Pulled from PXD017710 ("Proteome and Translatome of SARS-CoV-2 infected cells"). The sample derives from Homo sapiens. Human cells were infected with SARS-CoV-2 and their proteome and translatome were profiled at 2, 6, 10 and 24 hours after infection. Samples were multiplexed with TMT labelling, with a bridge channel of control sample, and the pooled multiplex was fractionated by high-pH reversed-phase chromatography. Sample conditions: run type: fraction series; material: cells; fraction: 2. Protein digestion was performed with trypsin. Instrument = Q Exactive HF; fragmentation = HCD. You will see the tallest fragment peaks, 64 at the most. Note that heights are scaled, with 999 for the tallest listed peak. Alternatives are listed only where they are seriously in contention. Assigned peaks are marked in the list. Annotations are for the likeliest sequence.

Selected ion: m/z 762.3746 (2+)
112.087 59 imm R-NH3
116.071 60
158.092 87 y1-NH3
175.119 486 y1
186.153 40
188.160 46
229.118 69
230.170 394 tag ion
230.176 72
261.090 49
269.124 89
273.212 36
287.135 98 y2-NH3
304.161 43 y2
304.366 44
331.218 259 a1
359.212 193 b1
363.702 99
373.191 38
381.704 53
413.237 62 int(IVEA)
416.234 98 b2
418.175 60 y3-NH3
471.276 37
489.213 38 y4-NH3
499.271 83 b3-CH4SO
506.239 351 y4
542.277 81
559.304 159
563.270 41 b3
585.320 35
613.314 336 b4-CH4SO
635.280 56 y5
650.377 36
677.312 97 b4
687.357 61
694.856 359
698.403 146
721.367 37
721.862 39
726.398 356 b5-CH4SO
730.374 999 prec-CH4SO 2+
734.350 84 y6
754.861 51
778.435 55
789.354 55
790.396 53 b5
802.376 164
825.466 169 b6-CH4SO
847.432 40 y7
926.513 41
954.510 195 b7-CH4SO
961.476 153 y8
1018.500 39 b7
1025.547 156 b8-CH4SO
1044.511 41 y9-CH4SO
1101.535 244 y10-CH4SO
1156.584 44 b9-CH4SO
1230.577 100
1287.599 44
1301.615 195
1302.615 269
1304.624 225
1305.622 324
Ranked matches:
1. [TMT6plex]-EGM[Oxidation]NIVEAMER (confidence 0.99)
Modifications: a TMT 6/10/11-plex tag on the N-terminus and oxidation on M3
Explained intensity: 63%
Cleavages seen: 9 of 10
Protein: Peptidyl-prolyl cis-trans isomerase A (PPIA, P62937)
Organism: Homo sapiens
Neutral mass: 1522.735 Da
Residues the ladder does not order: A8-M9